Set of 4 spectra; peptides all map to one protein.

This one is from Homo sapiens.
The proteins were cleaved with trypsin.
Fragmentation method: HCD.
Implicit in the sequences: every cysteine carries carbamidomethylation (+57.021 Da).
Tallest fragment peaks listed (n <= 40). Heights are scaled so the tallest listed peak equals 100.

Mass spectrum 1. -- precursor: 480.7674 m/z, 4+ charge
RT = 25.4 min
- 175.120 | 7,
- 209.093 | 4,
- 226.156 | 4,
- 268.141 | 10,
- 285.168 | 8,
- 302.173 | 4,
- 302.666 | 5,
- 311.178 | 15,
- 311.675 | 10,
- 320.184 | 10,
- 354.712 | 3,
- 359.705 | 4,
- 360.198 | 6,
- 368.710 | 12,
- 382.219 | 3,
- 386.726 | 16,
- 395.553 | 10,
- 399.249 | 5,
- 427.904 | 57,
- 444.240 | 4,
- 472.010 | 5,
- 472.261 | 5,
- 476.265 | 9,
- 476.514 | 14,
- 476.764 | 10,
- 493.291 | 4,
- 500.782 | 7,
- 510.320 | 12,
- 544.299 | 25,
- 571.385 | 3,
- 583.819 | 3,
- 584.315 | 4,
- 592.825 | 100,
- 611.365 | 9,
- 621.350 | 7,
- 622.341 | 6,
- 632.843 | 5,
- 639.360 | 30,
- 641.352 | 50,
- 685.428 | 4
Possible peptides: {"QRPKEPPSLDQLRAER": "99%"}
Assigned peaks: {"175.120": "y1", "226.156": "int(PK)", "268.141": "b2-NH3", "285.168": "b2", "311.178": "b5-H2O^2", "320.184": "b5^2", "359.705": "b6-H2O^2", "360.198": "b6-NH3^2", "368.710": "b6^2", "382.219": "b3", "386.726": "y6^2", "395.553": "y10^3", "427.904": "y11^3", "444.240": "y7^2", "476.265": "prec-H2O^4", "476.514": "prec-NH3^4", "476.764": "prec-NH3^4 13C", "493.291": "b4-NH3", "500.782": "y8^2", "510.320": "b4", "544.299": "y9^2", "583.819": "y10-H2O^2", "584.315": "y10-NH3^2", "592.825": "y10^2", "611.365": "a5", "621.350": "b5-H2O", "632.843": "y11-NH3^2", "639.360": "b5", "641.352": "y11^2"}

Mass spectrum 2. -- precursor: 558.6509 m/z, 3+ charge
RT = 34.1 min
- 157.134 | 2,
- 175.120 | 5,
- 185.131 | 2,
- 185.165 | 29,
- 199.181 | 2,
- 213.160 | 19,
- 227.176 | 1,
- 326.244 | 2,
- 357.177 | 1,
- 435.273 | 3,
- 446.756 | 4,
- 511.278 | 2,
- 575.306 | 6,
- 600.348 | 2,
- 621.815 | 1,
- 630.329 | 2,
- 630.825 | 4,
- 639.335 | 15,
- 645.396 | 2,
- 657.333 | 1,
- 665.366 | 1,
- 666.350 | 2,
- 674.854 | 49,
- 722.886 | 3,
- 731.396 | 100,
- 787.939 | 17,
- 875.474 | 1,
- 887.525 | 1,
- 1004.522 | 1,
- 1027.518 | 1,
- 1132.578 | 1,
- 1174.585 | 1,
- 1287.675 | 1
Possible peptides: {"VLLAQQEARTEFLR": "99%"}
Assigned peaks: {"175.120": "y1", "185.165": "a2", "199.181": "int(LL-CO)", "213.160": "b2", "227.176": "int(LL)", "326.244": "b3", "435.273": "y3", "446.756": "y7^2", "511.278": "y8^2", "575.306": "y9^2", "630.329": "y10-H2O^2", "630.825": "y10-NH3^2", "639.335": "y10^2", "665.366": "y5", "674.854": "y11^2", "722.886": "y12-NH3^2", "731.396": "y12^2", "787.939": "y13^2", "875.474": "y7-NH3", "1004.522": "y8-NH3", "1132.578": "y9-NH3"}

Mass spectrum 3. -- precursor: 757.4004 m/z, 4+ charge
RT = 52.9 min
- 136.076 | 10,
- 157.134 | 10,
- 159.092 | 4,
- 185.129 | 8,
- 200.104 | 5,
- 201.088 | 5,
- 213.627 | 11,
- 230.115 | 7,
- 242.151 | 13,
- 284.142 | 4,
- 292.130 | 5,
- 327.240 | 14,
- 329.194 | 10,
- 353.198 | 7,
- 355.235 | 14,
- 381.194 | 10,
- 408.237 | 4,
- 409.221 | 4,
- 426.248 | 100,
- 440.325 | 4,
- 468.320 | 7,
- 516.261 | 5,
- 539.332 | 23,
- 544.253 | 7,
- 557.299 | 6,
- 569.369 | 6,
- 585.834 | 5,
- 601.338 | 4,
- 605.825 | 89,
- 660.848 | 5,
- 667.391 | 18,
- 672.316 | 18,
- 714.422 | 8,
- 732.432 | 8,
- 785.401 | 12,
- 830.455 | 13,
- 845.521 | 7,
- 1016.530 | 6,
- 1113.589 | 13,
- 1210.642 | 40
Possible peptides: {"ALGILTYLGQSAAEAQTQPPWYQLPPGR": "99%"}
Assigned peaks: {"136.076": "immonium Y", "157.134": "a2", "159.092": "immonium W", "185.129": "b2", "200.104": "int(AQ)", "201.088": "int(AE)", "213.627": "y4^2", "230.115": "int(QT)", "242.151": "b3", "284.142": "int(PW)", "292.130": "int(YQ)", "327.240": "a4", "329.194": "y3", "355.235": "b4", "381.194": "int(PPW)", "408.237": "y4-H2O", "409.221": "y4-NH3", "426.248": "y4", "440.325": "a5", "468.320": "b5", "539.332": "y5", "557.299": "y9^2", "569.369": "b6", "605.825": "y10^2", "667.391": "y6", "672.316": "int(PPWYQ)", "714.422": "b7-H2O", "732.432": "b7", "785.401": "int(PPWYQL)", "830.455": "y7", "845.521": "b8", "1016.530": "y8", "1113.589": "y9", "1210.642": "y10"}

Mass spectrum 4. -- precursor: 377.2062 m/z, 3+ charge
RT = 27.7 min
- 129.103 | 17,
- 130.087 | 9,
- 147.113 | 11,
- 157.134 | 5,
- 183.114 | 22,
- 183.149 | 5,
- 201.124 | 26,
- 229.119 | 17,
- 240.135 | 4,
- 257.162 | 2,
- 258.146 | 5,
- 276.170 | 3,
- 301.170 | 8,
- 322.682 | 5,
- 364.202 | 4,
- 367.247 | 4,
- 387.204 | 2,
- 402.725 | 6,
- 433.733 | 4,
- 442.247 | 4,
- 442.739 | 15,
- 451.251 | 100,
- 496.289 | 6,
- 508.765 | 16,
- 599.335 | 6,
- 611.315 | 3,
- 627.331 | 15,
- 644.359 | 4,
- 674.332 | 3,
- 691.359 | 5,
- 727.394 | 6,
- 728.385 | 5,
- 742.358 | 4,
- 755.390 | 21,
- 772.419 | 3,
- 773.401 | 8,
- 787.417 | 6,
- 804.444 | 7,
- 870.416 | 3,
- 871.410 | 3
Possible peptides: {"LDPLREMQK": "99%"}
Assigned peaks: {"129.103": "y1-H2O", "130.087": "y1-NH3", "147.113": "y1", "201.124": "a2", "229.119": "b2", "257.162": "y2-H2O", "258.146": "y2-NH3", "301.170": "y7^3", "367.247": "int(PLR)", "402.725": "y6^2", "442.247": "y7-H2O^2", "442.739": "y7-NH3^2", "451.251": "y7^2", "496.289": "int(PLRE)", "508.765": "y8^2", "627.331": "int(PLREM)", "674.332": "y5-NH3", "691.359": "y5", "755.390": "int(PLREMQ)", "787.417": "y6-NH3", "804.444": "y6"}

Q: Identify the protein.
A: Leukocyte receptor cluster member 1 (LENG1, Q96BZ8).

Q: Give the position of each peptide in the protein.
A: VLLAQQEARTEFLR (38-51), ALGILTYLGQSAAEAQTQPPWYQLPPGR (110-137), LDPLREMQK (154-162), QRPKEPPSLDQLRAER (188-203).

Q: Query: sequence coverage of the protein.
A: 25% coverage, from 67 of 264 residues.